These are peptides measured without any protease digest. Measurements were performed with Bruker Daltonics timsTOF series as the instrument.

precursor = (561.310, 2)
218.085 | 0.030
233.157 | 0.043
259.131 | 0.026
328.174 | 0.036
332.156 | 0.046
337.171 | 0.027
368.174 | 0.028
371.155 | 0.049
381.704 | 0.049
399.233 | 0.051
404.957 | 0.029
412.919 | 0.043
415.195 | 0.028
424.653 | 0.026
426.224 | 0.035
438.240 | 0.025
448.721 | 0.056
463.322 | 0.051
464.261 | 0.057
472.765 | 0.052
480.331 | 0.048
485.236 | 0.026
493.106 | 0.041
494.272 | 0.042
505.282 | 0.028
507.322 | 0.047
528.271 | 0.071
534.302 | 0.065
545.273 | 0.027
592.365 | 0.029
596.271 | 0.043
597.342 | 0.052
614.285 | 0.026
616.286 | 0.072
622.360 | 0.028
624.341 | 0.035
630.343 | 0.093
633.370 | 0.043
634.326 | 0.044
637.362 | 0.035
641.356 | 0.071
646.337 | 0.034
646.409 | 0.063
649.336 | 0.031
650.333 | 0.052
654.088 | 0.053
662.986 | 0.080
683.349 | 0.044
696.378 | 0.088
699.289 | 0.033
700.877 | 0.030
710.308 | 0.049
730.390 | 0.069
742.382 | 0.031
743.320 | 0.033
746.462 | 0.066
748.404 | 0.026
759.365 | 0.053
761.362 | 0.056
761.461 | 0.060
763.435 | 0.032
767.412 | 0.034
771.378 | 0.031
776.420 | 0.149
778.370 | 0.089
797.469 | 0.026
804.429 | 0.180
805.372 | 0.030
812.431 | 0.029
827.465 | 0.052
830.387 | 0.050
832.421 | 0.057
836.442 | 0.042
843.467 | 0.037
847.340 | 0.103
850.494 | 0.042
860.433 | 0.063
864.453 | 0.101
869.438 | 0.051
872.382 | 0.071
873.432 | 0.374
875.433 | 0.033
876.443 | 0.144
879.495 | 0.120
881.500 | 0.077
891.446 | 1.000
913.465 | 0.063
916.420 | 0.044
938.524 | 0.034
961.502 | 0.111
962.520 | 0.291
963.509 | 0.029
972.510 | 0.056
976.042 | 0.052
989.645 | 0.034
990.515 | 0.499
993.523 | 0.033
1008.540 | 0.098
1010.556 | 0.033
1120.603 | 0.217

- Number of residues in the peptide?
  Number of residues: 9.

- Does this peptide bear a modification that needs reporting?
  No.

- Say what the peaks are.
  y7 879.495; y8 +E 1008.540; b4 528.271; b5 +L 641.356; b6 +Y 804.429; b7 +S 891.446; b8 +V 990.515; b5-NH3 624.341; b7-H2O 873.432; b8-H2O 972.510; a6 776.420; a8 962.520; internal ERL 399.233; internal EER 415.195; a8 iso1 963.509

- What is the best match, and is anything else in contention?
  LEERLYSVL [0.98]

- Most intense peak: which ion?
  m/z 891.446 is assigned as b7, that is, the first 7 residues (LEERLYS), charge 1+.

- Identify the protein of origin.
  Zinc finger TRAF-type-containing protein 1 (ZFTRAF1, P0DTL6), residues 101 to 109.

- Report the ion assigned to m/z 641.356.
  At m/z 641.356 the ion is b5, which denotes the first 5 residues (LEERL), charge 1+.